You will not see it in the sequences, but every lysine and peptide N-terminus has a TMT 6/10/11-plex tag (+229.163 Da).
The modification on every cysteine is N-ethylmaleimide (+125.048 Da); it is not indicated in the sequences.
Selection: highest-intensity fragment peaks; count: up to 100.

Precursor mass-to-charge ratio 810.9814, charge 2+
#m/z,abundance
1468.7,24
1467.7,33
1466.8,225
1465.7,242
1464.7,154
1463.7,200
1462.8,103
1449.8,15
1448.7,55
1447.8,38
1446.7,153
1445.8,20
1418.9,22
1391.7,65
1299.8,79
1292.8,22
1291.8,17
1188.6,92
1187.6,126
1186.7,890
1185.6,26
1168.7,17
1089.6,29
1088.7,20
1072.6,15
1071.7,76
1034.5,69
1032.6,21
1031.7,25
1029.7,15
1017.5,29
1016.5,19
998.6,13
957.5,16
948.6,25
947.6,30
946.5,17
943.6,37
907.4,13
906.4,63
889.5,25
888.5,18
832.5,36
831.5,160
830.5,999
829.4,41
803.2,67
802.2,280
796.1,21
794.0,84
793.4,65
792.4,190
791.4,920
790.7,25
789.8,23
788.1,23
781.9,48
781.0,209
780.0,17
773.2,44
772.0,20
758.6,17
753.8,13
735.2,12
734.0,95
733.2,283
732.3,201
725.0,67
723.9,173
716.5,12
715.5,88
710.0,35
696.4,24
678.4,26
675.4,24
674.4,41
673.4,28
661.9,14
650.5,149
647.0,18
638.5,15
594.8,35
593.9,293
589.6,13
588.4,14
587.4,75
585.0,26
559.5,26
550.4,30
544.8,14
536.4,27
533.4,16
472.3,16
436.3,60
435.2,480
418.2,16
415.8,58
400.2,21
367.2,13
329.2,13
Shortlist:
1. KQDLQDLFR | 0.99
PTMs: only the fixed ones; Chemical formula: C67[13C]8H123N17[15N]2O20; Calculated mass: 1619.9401 Da; Matched intensity: 62%; Cleavages seen: 8 of 8; Protein match: Carnitine O-palmitoyltransferase 1, muscle isoform (Cpt1b, Q924X2); Residues: 626-634; Protein's organism: Mus musculus; Precursor neutral mass: 1619.948 Da
Peak labels:
y_3 +LFR: 435.2
y_4 +D: 550.4
y_5 +Q: 678.4
y_6 +L: 791.4
y_7 +D: 906.4
y_8 +Q: 1034.5
b_1 +K: 587.4
b_2 +Q: 715.5
b_3 +D: 830.5
b_4 +L: 943.6
b_5 +Q: 1071.7
b_6 +D: 1186.7
b_6^2: 593.9
b_7 +L: 1299.8
b_7^2: 650.5
b_8 +F: 1446.7
b_8^2: 723.9
y_7-NH3: 889.5
y_8-NH3: 1017.5
a_1: 559.5
a_8: 1418.9
parent-H2O^2: 802.2
y_3 isotope: 436.3
b_1 isotope: 588.4
b_2 isotope: 716.5
y_6 isotope: 792.4
b_3 isotope: 831.5
y_7 isotope: 907.4
b_5 isotope: 1072.6
b_6 isotope: 1187.6
b_8 isotope: 1447.8

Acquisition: Taxonomy: Mus musculus. The sample was digested using trypsin. Spectra were acquired by CID fragmentation; the instrument was LTQ Orbitrap Velos. Fragment m/z values are accurate only to about 0.5.